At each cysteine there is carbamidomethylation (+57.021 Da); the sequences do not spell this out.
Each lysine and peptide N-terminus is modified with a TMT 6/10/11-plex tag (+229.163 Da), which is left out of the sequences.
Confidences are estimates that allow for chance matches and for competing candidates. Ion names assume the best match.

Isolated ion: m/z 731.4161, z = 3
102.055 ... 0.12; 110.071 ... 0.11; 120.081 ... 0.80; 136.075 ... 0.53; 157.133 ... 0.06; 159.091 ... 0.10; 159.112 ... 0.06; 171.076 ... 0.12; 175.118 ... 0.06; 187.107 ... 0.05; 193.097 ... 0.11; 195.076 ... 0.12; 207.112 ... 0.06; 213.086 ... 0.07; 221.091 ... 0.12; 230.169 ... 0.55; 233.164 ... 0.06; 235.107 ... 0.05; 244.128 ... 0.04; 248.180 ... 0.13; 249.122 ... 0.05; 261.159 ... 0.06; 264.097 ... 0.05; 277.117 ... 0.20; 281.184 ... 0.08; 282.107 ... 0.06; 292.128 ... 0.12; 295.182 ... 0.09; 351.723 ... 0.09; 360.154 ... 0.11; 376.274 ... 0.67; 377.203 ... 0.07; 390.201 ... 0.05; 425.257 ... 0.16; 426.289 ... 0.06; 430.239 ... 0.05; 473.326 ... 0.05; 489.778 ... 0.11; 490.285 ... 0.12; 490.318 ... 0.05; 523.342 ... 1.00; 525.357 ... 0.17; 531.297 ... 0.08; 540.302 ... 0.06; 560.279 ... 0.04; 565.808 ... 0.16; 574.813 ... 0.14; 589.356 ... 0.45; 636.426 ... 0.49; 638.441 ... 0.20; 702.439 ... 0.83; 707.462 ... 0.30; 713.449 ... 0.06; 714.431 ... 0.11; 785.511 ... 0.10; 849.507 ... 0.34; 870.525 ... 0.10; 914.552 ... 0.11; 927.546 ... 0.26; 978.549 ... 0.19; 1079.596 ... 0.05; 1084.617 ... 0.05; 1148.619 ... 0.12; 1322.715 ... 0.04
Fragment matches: y(1) +K 376.274; y(2) +F 523.342; y(3) +I 636.426; y(4) +A 707.462; y(5) +Y 870.525; y(6) +G 927.546; b(1) +M[Oxidation] 377.203; b(2) +L 490.285; b(3) +V 589.356; b(4) +L 702.439; b(5) +F 849.507; b(6) +E 978.549; b(7) +T 1079.596; b(10) +SVG 1322.715; b(2)-CH4SO 426.289; b(3)-CH4SO 525.357; b(4)-CH4SO 638.441; b(5)-CH4SO 785.511; b(6)-CH4SO 914.552; b(8)-H2O 1148.619; SV-CO internal 159.112; SV internal 187.107; GY-CO internal 193.097; YA-CO internal 207.112; GY internal 221.091; LF-CO internal 233.164; YA internal 235.107; SVG internal 244.128; FE-CO internal 249.122; LF internal 261.159; FE internal 277.117; GYA internal 292.128; LFE internal 390.201; immonium E 102.055; immonium F 120.081; immonium Y 136.075; cleaved tag 230.169
Peptide matches:
#1 M[Oxidation]LVLFETSVGYAIFK	99%
Modified residues: oxidation on M1
Bonds covered: 13 of 14
Source protein: Nucleolar protein 58 (Nop58, Q6DFW4)
Protein positions: 1-15
Residues the ladder does not order: S8-V9

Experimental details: The origin of the sample is Mus musculus. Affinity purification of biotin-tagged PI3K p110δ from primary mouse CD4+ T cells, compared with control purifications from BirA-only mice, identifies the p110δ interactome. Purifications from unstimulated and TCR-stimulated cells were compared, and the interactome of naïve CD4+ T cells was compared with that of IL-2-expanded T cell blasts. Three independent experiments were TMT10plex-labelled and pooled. Sample conditions: material: CD4+ T cell blasts; extract: streptavidin affinity purification; mixed: p110δ-AviTag vs control pull-down, unstimulated vs TCR-stimulated. The protease used was trypsin. MS/MS on Q Exactive Plus, fragmentation by HCD.